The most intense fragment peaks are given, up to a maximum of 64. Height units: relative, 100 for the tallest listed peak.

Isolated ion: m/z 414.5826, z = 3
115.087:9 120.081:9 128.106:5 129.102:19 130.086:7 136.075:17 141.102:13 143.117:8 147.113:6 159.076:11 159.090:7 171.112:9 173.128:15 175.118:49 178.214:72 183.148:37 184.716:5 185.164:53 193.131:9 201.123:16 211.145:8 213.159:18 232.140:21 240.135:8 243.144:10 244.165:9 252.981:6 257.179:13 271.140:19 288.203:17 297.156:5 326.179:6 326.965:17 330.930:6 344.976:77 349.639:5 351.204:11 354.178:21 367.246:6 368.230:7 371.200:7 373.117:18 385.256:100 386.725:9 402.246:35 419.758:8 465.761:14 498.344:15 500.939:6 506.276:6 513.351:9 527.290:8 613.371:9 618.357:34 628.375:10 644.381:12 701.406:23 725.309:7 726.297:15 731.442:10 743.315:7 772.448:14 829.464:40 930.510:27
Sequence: VLVTGAGK[GG]GIGR [secure, 99%]
Formula: C53H96N18O16
Calculated mass: 1240.7252 Da
Explained intensity: 30%
Bonds covered: 9 of 11
Protein match: L-xylulose reductase (DCXR, Q7Z4W1)
Residues: 10-21
Observed mass: 1240.726 Da
Order not fixed by the main ion series: V1-L2, G9-I10
Peak assignments: y(1) 175.118, y(2) 232.140, y(4) 402.246, y(5) 644.381, y(6) 701.406, y(6)++ 351.204, y(7) 772.448, y(7)++ 386.725, y(8) 829.464, y(9) 930.510, y(9)++ 465.761, b(2) 213.159, a(2) 185.164, int. AGK[GG] 371.200

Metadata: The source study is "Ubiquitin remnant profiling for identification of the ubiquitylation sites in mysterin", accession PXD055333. Sample: Homo sapiens. HEK293T lysates trypsin-digested; K-ε-GG ubiquitin remnant peptides enriched (PTMScan kit); EASY-nLC 1200 C18 120-min gradient; Orbitrap Fusion Lumos DDA, HCD 30%. Sample details: strain: HEK293T; material: cells; genotype: mysterin RING finger mutant (H4014N) overexpression; extract: K-ε-GG ubiquitin remnant peptide enrichment. For digestion, trypsin was used. The measurements used Orbitrap Fusion Lumos as the mass spectrometer and HCD for fragmentation.